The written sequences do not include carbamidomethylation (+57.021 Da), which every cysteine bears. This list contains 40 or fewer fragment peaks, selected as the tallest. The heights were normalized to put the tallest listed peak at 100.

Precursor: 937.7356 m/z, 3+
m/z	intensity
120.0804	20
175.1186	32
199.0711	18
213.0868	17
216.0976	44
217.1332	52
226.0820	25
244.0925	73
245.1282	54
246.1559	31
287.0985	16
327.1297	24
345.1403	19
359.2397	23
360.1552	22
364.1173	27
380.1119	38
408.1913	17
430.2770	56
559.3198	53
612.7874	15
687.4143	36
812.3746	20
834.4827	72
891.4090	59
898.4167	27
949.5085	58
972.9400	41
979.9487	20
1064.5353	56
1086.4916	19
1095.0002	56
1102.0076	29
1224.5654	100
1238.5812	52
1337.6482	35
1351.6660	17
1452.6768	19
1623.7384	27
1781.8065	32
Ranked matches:
  NETM[Dioxidation]DPFYGTGNDICDDFKEALAR [85%]
Elemental formula: C118H175N31O45S2 | Theoretical neutral mass: 2810.1800 Da | Error: +1.8 ppm | Explained intensity: 87% | Bonds covered: 18 of 23 | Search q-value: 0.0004 | Measured neutral mass: 2810.185 Da | Residues the ladder does not order: N1-E2, M4-D5, P6-F7, G9-T10, G11-N12
Marked peaks:
* 175.1186 = y1
* 246.1559 = y2
* 359.2397 = y3
* 430.2770 = y4
* 559.3198 = y5
* 687.4143 = y6
* 834.4827 = y7
* 949.5085 = y8
* 1064.5353 = y9
* 1224.5654 = y10
* 612.7874 = y10^2
* 1337.6482 = y11
* 1452.6768 = y12
* 1623.7384 = y14
* 812.3746 = y14^2
* 1781.8065 = y16
* 891.4090 = y16^2
* 972.9400 = y17^2
* 1095.0002 = y19^2
* 244.0925 = b2
* 345.1403 = b3
* 1086.4916 = y19-NH3^2
* 226.0820 = b2-H2O
* 327.1297 = b3-H2O
* 216.0976 = a2
* 213.0868 = int DP
* 217.1332 = int PF-CO
* 245.1282 = int PF
* 287.0985 = int GND
* 360.1552 = int DPF
* 380.1119 = int TM[Dioxidation]D
* 408.1913 = int PFY
* 120.0804 = imm(F)

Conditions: Sample organism: Prevotella intermedia ATCC 25611 = DSM 20706. Recorded for this sample: strain: ATCC 25611. Digestion protease: trypsin. Instrument: Orbitrap Fusion Lumos.